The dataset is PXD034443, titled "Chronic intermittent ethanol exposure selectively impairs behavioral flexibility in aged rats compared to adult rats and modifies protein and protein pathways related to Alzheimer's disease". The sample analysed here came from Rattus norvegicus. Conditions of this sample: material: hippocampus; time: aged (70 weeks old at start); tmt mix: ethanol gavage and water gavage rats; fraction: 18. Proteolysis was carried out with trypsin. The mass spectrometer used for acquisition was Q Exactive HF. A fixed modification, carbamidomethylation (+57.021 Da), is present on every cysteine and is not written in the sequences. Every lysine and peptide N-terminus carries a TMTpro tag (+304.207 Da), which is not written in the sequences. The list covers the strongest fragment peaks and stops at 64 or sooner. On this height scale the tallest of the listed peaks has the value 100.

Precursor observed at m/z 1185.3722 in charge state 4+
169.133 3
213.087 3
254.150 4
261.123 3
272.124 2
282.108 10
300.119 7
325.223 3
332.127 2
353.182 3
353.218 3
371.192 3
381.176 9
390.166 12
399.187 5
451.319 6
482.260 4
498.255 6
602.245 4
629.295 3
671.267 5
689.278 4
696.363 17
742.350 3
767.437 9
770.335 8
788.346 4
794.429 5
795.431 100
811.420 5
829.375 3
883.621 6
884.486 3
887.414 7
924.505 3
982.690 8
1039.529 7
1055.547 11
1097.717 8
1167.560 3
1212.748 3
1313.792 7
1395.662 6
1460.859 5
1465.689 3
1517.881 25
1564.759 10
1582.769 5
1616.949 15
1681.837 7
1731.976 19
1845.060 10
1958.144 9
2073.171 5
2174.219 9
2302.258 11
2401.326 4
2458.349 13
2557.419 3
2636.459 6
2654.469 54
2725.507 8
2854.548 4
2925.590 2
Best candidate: NYNVPYEPDSVVMAEAPVGVETDLIDVGFTDDVKK (99%)
Monoisotopic mass: 4737.4557 Da
Error: +0.8 ppm
Share of listed intensity explained: 67%
Bond coverage: 19 of 34
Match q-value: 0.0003
Stretches of unproven order: N1-N3, P5-Y6, E7-V11, M13-E21
Matched peaks:
* 213.087 = internal-PD
* 254.150 = internal-PVG
* 261.123 = internal-PY
* 272.124 = internal-AEA
* 282.108 = internal-PDS-H2O
* 300.119 = internal-PDS
* 332.127 = internal-MAE
* 353.218 = internal-PVGV
* 390.166 = internal-PYE
* 399.187 = internal-PDSV
* 451.319 = y1
* 482.260 = internal-PVGVE
* 498.255 = internal-PDSVV
* 602.245 = internal-PYEPD
* 629.295 = internal-PDSVVM
* 689.278 = internal-PYEPDS
* 696.363 = b3
* 767.437 = a4
* 795.431 = b4
* 883.621 = y2
* 982.690 = y3
* 1055.547 = b6
* 1097.717 = y4
* 1167.560 = b7-NH3
* 1212.748 = y5
* 1313.792 = y6
* 1460.859 = y7
* 1465.689 = b10-H2O
* 1517.881 = y8
* 1564.759 = b11-H2O
* 1582.769 = b11
* 1616.949 = y9
* 1681.837 = b12
* 1731.976 = y10
* 1845.060 = y11
* 1958.144 = y12
* 2073.171 = y13
* 2174.219 = y14